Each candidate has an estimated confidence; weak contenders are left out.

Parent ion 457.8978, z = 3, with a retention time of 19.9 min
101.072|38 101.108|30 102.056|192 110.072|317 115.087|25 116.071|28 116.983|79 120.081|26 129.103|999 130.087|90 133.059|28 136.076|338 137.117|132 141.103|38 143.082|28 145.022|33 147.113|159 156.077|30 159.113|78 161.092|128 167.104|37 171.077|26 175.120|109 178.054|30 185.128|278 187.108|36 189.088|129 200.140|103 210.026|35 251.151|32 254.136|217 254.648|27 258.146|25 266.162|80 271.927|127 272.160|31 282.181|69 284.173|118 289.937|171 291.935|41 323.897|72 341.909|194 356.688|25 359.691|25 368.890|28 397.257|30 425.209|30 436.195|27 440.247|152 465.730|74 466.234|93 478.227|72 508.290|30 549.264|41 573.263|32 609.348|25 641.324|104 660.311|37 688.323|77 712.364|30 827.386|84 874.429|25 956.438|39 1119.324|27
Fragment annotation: 147.113 y1 +K | 284.173 y2 +H | 397.257 y3 +L | 641.324 y5 +DE | 712.364 y6 +A | 356.688 y6(2+) | 827.386 y7 +D | 956.438 y8 +E | 660.311 b6 | 129.103 y1-H2O | 130.087 y1-NH3 | 266.162 y2-H2O | 508.290 y4-H2O | 254.648 y4-H2O(2+) | 101.108 Imm-K | 102.056 Imm-E | 110.072 Imm-H
Candidate sequences:
1) VKTSEDADELHK - 0.99
Modified residues: none
Theoretical neutral mass: 1370.6678 Da
Precursor error: +2.8 ppm
Backbone bonds with an ion: 7 of 11
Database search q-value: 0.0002

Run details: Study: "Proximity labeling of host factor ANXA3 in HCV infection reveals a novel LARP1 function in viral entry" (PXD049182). Sample details: organism: Homo sapiens; hepatitis C virus; strain: Huh7.5; material: cell lysate streptavidin pull-down; extract: biotinylated proteins, streptavidin enrichment, in-gel trypsin digest. Protease for the digest: trypsin. The measurements used Q Exactive as the mass spectrometer and HCD for fragmentation.